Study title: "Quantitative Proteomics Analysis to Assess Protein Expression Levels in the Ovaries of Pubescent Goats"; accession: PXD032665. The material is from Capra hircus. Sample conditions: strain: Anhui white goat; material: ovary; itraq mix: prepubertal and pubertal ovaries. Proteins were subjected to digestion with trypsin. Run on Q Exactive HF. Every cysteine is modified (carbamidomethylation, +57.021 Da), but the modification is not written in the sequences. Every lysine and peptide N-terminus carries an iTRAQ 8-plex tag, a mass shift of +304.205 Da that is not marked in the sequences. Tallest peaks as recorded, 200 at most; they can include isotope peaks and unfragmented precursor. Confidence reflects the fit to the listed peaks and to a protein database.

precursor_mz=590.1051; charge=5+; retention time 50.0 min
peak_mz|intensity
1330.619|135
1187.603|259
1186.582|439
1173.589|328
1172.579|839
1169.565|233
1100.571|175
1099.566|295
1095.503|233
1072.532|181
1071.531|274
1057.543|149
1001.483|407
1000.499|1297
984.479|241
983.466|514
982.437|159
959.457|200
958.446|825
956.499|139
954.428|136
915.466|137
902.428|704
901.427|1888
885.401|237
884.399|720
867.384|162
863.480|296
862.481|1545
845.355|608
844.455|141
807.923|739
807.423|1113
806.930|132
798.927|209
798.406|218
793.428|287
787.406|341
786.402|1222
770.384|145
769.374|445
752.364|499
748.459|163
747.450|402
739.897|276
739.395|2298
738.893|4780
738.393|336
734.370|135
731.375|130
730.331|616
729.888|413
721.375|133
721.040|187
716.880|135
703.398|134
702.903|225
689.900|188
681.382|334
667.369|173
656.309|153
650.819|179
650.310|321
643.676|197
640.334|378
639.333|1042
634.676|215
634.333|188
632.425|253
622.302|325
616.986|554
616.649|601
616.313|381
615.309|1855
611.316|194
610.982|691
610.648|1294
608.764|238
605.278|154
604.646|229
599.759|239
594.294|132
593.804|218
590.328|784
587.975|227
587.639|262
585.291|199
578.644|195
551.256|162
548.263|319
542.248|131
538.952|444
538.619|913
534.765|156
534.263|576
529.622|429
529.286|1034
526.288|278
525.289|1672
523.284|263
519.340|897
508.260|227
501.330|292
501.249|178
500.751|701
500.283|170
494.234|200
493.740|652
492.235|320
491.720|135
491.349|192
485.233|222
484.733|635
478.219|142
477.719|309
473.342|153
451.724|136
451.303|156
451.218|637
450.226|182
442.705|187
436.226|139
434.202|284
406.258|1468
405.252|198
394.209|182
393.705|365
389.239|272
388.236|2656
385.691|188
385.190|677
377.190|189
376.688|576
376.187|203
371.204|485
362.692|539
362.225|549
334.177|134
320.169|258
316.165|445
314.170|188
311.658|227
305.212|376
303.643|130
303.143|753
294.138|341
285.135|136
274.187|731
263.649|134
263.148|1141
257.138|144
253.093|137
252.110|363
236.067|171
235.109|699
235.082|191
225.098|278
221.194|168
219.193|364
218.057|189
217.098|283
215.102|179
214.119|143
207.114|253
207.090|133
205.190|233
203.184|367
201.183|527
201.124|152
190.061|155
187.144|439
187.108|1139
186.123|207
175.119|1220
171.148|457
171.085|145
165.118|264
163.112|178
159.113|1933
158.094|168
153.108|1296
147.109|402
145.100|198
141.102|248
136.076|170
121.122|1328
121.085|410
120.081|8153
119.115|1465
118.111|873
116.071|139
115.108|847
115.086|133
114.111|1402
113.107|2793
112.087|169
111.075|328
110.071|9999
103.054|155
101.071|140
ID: TILDDLRTEDHFSVVDFNHNVR (confidence 0.99)
Modifications: only the fixed ones
Elemental formula: C122[13C]7H200N37[15N]O41
Monoisotopic mass: 2945.4938 Da
Intensity explained: 62%
Cleavages seen: 18 of 21
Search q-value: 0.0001
Protein: Inter-alpha-trypsin inhibitor heavy chain 2 (ITIH2, A0A452FV98)
Measured neutral mass: 2945.489 Da
Residues the ladder does not order: L6-E9
Ions assigned: 110.071 imm. H, 111.075 imm. H iso1, 112.087 imm. R-NH3, 113.107 tag reporter, 114.111 tag reporter, 115.108 tag reporter, 118.111 tag reporter, 119.115 tag reporter, 121.122 tag reporter, 158.094 y1-NH3, 159.113 internal SV-CO, 175.119 y1, 186.123 internal NV-CO, 187.108 internal SV, 207.114 internal FS-CO, 214.119 internal NV, 215.102 internal VD, 217.098 internal FS-H2O, 225.098 internal DH-CO, 235.109 internal FS, 252.110 internal NH, 253.093 internal DH, 257.138 internal HF-CO, 263.148 y4^2+, 263.649 y4^2+ iso1, 274.187 y2, 285.135 internal HF, 305.212 cleaved tag, 311.658 y5-NH3^2+, 314.170 internal VVD, 316.165 internal FSV-H2O, 320.169 y5^2+, 334.177 internal FSV, 371.204 y3-NH3, 385.190 y6-NH3^2+, 385.691 y6-NH3^2+ iso1, 388.236 y3, 389.239 y3 iso1, 393.705 y6^2+, 394.209 y6^2+ iso1, 406.258 b1, 442.705 y7-NH3^2+, 451.218 y7^2+, 491.349 a2, 492.235 y8-NH3^2+, 500.283 internal LRTE, 500.751 y8^2+, 501.249 y8^2+ iso1, 501.330 b2-H2O, 508.260 y4-NH3, 519.340 b2, 525.289 y4, 526.288 y4 iso1, 538.619 b11^3+, 538.952 b11^3+ iso1, 585.291 y10-NH3^2+, 587.639 b12^3+, 587.975 b12^3+ iso1, 593.804 y10^2+, 616.649 b13^3+, 616.986 b13^3+ iso1, 622.302 y5-NH3, 632.425 b3, 639.333 y5, 640.334 y5 iso1, 681.382 b9^2+, 721.040 b16^3+, 721.375 b16^3+ iso1, 729.888 b10-H2O^2+, 738.893 b10^2+, 739.395 b10^2+ iso1, 739.897 b10^2+ iso2, 747.450 b4, 748.459 b4 iso1, 769.374 y6-NH3, 786.402 y6, 787.406 y6 iso1, 807.423 b11^2+, 807.923 b11^2+ iso1, 862.481 b5, 863.480 b5 iso1, 884.399 y7-NH3, 885.401 y7-NH3 iso1, 901.427 y7, 902.428 y7 iso1, 915.466 b13-H2O^2+, 983.466 y8-NH3, 1000.499 y8, 1099.566 y9, 1100.571 y9 iso1, 1169.565 y10-NH3, 1186.582 y10